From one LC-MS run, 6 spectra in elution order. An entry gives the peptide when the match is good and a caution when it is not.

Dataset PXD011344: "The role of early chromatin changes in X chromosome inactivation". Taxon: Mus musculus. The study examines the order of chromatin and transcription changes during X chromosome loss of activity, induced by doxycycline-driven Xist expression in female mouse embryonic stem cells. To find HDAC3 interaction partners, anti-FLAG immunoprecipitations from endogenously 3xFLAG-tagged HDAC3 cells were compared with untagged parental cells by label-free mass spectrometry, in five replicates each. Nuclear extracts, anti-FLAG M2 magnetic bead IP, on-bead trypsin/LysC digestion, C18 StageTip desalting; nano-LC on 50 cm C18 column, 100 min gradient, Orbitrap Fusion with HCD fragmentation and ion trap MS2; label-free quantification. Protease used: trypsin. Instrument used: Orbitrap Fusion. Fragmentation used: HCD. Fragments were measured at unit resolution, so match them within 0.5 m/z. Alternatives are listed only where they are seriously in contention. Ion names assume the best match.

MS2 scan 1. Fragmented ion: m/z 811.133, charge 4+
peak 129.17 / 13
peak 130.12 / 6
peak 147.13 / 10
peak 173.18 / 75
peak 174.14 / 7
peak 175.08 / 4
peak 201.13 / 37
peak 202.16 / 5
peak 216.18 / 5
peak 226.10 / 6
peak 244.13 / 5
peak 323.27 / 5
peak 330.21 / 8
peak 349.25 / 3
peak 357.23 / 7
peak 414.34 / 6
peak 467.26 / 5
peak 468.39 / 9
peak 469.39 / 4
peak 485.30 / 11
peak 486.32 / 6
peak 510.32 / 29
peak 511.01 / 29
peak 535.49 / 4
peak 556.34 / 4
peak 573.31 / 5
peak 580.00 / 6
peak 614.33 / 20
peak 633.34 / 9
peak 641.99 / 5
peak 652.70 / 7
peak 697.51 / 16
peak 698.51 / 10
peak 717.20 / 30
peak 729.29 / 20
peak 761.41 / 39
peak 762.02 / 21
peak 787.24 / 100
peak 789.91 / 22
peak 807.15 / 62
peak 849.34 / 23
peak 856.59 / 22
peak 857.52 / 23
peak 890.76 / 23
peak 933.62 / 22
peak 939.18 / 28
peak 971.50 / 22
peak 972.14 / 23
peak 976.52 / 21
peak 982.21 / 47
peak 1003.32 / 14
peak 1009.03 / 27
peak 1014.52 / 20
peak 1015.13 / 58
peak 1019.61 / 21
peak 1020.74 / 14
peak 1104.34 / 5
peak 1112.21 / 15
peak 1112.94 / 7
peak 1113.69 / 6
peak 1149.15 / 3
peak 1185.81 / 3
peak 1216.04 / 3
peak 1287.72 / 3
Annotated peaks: a2 (173.18), b2 (201.13), y13(2+) (717.20), y9(2+) (510.32), y23(3+) (890.76), b22(3+) (849.34), b15-H3PO4(2+) (856.59), y24(3+) (933.62), y25(3+) (971.50), y9 (1019.61), y16(3+) (614.33), y26(3+) (1014.52), y6 (697.51), b19(2+) (1112.21), y9+i (1020.74), y1-H2O (129.17), y4 (485.30), y1 (147.13), b3 (330.21), y3 (357.23), y4-H2O (467.26), b5 (573.31), b5-NH3 (556.34), b11 (1287.72), y6(2+) (349.25)
Putative peptide: SLENETLNKEEDCHS[Phospho]PTSKPPKPDQPLK
Assignment confidence: likely
Neutral mass: 3240.503 Da

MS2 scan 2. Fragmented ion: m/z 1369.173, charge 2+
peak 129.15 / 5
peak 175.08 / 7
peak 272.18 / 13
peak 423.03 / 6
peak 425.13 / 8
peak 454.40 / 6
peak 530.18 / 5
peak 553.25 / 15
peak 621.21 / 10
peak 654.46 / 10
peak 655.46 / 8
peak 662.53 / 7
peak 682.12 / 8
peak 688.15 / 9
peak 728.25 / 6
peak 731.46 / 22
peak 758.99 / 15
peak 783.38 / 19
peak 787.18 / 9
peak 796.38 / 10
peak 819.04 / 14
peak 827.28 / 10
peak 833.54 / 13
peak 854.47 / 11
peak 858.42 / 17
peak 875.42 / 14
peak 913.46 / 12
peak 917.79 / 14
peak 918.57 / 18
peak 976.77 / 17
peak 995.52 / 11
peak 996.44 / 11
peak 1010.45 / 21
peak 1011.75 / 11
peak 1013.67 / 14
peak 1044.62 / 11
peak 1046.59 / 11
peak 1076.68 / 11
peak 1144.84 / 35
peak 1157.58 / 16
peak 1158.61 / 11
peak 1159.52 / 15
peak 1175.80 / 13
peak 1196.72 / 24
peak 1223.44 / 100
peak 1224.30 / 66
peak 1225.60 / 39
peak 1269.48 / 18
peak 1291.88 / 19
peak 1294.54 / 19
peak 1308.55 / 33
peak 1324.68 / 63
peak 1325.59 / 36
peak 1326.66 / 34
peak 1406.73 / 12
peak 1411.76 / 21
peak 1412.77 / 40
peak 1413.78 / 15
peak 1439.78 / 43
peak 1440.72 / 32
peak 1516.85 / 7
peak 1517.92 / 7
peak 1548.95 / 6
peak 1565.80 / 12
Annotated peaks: b11-NH3 (1308.55), b10 (1196.72), y12 (1411.76), b9 (1010.45), b5 (553.25), y7 (833.54), a6 or b11-H2O(2+) (654.46), b4 (425.13), b6 (682.12), y1 (175.08), y4 (530.18)
Putative peptide: VTSHQEKEAWEPSHKEATMELLR via the M+1 peak
Assignment confidence: probable
Intensity explained: 14%; Bond coverage: 9 of 22; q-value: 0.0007; Neutral mass: 2736.331 Da (M+1 peak)

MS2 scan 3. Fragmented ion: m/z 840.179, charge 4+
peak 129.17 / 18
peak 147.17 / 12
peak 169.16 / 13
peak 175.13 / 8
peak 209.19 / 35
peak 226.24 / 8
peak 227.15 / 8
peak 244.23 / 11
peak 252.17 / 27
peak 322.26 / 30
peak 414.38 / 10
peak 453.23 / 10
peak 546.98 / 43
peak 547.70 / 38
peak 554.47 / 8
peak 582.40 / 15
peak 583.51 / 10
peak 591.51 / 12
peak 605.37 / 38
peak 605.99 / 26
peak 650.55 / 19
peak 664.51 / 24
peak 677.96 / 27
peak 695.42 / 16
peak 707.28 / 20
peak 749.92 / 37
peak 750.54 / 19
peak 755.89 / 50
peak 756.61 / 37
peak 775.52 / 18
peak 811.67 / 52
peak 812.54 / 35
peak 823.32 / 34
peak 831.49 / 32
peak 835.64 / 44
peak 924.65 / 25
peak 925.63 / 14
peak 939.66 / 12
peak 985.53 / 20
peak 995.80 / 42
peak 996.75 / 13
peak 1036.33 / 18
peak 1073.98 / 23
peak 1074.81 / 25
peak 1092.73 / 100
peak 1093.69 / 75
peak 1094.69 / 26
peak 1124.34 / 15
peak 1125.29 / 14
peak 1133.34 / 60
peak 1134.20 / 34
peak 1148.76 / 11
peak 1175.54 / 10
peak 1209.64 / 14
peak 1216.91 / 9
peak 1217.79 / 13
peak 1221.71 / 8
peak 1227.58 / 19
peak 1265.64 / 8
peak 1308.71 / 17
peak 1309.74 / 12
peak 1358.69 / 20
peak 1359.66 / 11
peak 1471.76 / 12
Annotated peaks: y10 (1092.73), y10+i (1093.69), b21(2+) (1133.34), y7 (811.67), b21(3+) (755.89), p-H2O(4+) (835.64), y10(2+) (546.98), y9 or b28(3+) (995.80), b11(2+) (605.37), y7+i (812.54), b3-NH3 (322.26), b2 (252.17), y20(2+) (1074.81), y8 (924.65), y6 (664.51), y29(3+) (1036.33), y1-H2O (129.17), y12 (1308.71), b21-H2O(2+) (1124.34), y8+i (925.63), b11 (1209.64), y12+i (1309.74), y1 (147.17), b15(3+) (554.47), y11 (1221.71)
Putative peptide: HNSQGETERGIPKPESEATSEPALFGPHILK via the M+1 peak
Assignment confidence: probable
Intensity explained: 53%; Bond coverage: 10 of 30; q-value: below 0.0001; Neutral mass: 3356.687 Da (M+1 peak)

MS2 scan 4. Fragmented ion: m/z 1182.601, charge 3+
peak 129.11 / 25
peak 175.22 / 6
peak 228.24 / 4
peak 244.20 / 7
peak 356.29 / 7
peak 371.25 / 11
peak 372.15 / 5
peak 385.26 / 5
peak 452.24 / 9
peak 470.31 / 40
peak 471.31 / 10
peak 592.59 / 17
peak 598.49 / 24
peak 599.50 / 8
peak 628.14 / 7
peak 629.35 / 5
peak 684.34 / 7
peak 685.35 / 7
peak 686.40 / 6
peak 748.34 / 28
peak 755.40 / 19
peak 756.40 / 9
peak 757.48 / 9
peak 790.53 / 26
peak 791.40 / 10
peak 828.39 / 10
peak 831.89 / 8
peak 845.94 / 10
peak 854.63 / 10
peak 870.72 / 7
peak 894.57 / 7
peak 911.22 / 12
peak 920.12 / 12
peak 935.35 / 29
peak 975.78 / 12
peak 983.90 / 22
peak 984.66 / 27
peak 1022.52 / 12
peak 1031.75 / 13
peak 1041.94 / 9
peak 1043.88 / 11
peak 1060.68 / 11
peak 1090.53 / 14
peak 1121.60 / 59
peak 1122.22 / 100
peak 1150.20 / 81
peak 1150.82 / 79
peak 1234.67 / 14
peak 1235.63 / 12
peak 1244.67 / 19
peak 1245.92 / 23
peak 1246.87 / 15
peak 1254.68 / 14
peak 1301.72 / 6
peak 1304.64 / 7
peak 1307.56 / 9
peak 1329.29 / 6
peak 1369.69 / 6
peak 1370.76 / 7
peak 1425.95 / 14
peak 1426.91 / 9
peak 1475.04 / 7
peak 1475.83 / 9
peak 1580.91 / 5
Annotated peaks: p-H3PO4(3+) (1150.20), b4 (470.31), b18-H3PO4(2+) (935.35), y15(2+) (790.53), y1-H2O (129.11), b5 (598.49), y24(2+) (1245.92), y11(2+) (592.59), y12 or b11 (1254.68), y28-H3PO4(2+) or y27(2+) (1425.95), b20(2+) (1090.53), y20(2+) (1031.75), y20-H2O(2+) (1022.52), y17(2+) or b17-H2O(2+) (911.22), b17(2+) (920.12), b3 (371.25), b4+i (471.31), y16(2+) or b16-H2O(2+) (854.63), y8 (828.39), y7 (757.48), b4-H2O (452.24), b5+i (599.50), y28(2+) (1475.04), y2 (244.20), y13(2+) (684.34)
Putative peptide: IEKVKPPPS[Phospho]PTTEGPSLQPDLAPEEAAGTQRPK
Assignment confidence: likely
Neutral mass: 3544.781 Da

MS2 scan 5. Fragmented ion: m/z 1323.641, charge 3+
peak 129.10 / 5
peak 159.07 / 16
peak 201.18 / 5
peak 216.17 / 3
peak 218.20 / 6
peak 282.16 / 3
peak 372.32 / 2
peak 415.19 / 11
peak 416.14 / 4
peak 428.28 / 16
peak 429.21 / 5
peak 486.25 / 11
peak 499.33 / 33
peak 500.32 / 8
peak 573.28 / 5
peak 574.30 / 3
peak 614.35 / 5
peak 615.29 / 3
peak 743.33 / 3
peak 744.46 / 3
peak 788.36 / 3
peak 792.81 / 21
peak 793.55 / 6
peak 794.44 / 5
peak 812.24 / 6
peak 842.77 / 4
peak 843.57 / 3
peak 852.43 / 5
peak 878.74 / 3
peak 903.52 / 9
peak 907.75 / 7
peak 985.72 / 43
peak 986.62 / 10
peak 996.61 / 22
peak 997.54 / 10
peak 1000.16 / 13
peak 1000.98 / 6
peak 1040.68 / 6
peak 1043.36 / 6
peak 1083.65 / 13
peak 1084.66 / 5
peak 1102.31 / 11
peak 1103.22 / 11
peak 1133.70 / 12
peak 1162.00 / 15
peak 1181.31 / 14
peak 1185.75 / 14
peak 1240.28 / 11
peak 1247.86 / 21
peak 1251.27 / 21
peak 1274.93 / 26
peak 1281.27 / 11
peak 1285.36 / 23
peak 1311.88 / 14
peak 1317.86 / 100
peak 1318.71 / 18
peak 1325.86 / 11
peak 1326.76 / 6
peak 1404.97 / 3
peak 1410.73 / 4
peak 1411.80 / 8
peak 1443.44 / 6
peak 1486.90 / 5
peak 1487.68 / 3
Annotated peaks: y20(2+) (985.72), y5 (499.33), b37(3+) (1274.93), y37(3+) (1285.36), y10 (996.61), b36(3+) (1251.27), imm(W) (159.07), y4 (428.28), y34(3+) (1162.00), b18(2+) (1000.16), y11 (1083.65), y23(2+) (1133.70), b4 (486.25), b3 (415.19), y25(2+) (1240.28), y10+i (997.54), b8 (903.52), y5+i (500.32), y28(2+) (1411.80), y2 (218.20), b27(2+) (1443.44), y11+i (1084.66), y4+i (429.21), y6 (614.35), b28(2+) (1486.90), b5 (573.28), y1-H2O (129.10), b3+i (416.14), y7 (743.33), b7 (788.36), y6+i (615.29), y7(2+) (372.32)
Putative peptide: DLWASKSDNEETLGRPAQPPNAGESPHSPGVEDAPIAK via the M+1 peak
Assignment confidence: probable
Intensity explained: 52%; Bond coverage: 18 of 37; Neutral mass: 3967.901 Da (M+1 peak)

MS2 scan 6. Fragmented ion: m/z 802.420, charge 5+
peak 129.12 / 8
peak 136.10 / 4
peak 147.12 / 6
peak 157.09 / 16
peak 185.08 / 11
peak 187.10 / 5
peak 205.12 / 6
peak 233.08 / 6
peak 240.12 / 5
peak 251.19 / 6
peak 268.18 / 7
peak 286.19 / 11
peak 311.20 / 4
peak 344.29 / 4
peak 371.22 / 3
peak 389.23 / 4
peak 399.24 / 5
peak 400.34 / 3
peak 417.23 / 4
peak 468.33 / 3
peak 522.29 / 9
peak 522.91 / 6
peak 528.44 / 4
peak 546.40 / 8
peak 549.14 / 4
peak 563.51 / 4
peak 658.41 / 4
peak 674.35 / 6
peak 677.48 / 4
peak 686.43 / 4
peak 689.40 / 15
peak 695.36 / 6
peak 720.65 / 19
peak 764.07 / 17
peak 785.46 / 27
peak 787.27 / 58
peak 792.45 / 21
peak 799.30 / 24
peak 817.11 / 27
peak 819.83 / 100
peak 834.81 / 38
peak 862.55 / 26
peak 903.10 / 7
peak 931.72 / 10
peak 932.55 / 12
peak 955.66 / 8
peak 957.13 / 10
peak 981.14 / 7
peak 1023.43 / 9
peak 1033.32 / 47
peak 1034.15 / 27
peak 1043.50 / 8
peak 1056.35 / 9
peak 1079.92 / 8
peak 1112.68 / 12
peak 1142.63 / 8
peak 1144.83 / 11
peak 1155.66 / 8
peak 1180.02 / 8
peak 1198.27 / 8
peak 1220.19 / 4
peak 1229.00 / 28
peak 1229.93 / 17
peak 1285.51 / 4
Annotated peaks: y23(3+) (819.83), y22(3+) (787.27), y23(2+) (1229.00), b14(2+) (720.65), a2 (157.09), b2 (185.08), y21(2+) (1144.83), b3 (286.19), y9 (1023.43), b21(2+) (1043.50), y27(3+) (955.66), y1-H2O (129.12), y22(2+) or y23-H3PO4(2+) (1180.02), b5 (546.40), b3-H2O (268.18), y1 (147.12), b6 (674.35), b4-H2O (399.24), b4 (417.23), a4 (389.23), y3-H2O (344.29)
Putative peptide: SPTMEQAVQTASAHLPAPAPVGRRS[Phospho]PVPARPLPPTSQK
Assignment confidence: unlikely
Alternative assignments: SPTMEQAVQTASAHLPAPAPVGRRSPVPARPLPPTS[Phospho]QK [unlikely]; SPTMEQAVQTASAHLPAPAPVGRRSPVPARPLPPT[Phospho]SQK [unlikely]
Same sequence; the site is what is uncertain.
Neutral mass: 4007.064 Da